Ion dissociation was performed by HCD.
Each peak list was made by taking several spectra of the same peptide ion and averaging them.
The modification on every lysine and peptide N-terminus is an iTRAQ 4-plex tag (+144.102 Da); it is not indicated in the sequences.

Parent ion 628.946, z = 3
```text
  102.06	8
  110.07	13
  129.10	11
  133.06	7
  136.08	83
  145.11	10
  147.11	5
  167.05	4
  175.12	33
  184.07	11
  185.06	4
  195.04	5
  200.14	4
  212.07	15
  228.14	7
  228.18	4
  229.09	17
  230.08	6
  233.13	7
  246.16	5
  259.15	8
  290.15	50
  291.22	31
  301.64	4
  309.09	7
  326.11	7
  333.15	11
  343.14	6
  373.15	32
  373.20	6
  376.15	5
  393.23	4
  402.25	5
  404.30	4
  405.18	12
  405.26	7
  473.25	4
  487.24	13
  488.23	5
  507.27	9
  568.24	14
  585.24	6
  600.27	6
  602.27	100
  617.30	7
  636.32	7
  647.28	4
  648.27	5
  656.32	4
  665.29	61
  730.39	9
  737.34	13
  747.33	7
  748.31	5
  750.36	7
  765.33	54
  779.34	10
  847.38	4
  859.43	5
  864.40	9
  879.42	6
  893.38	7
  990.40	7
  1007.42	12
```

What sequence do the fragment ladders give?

For precursor m/z 628.946 and charge 3+: neutral mass 1883.816 Da.

y fragments, read from the C-terminus, starting with one water and one proton (19.018):
y1 175.12: +156.10 = R
y2 290.15: +115.03 = D
y3 405.18: +115.03 = D
y4 568.24: +163.06 = Y
y5 665.29: +97.05 = P
y6 779.34: +114.05 = N
y7 893.38: +114.04 = N
y8 1007.42: +114.04 = N
What is left from the last y ion to MH+: 877.40 = a gap, left open

b ladder as read from the N-terminus, with a proton (1.007) as the base:
b1 259.15: +258.14 = N with the terminal +144.10
b2 373.20: +114.05 = N
b3 487.24: +114.04 = N
b4 602.27: +115.03 = D
b5 765.33: +163.06 = Y

Across the two ladders, b 765.33 to the complement of y 1007.42: 113.08 = L/I

The peptide in the match is NNNDYINNNPYDDR, at 1883.816 Da by calculation. These steps cannot tell L from I.

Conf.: 0.99
Annotated peaks:
| m/z | ion |
|---|---|
| 175.12 | y1+ |
| 290.15 | y2+ |
| 405.18 | y3+ |
| 568.24 | y4+ |
| 665.29 | y5+ |
| 333.15 | y5++ |
| 779.34 | y6+ |
| 893.38 | y7+ |
| 1007.42 | y8+ |
| 259.15 | b1+ |
| 373.20 | b2+ |
| 487.24 | b3+ |
| 602.27 | b4+ |
| 765.33 | b5+ |
| 647.28 | y5-H2O+ |
| 648.27 | y5-NH3+ |
| 990.40 | y8-NH3+ |
| 585.24 | b4-NH3+ |
| 747.33 | b5-H2O+ |
| 748.31 | b5-NH3+ |
| 737.34 | a5+ |
| 200.14 | int IN-CO |
| 228.14 | int IN |
| 229.09 | int NN |
| 230.08 | int ND |
| 343.14 | int NNN |
| 376.15 | int PYD |
| 136.08 | imm Y |
| 145.11 | whole tag |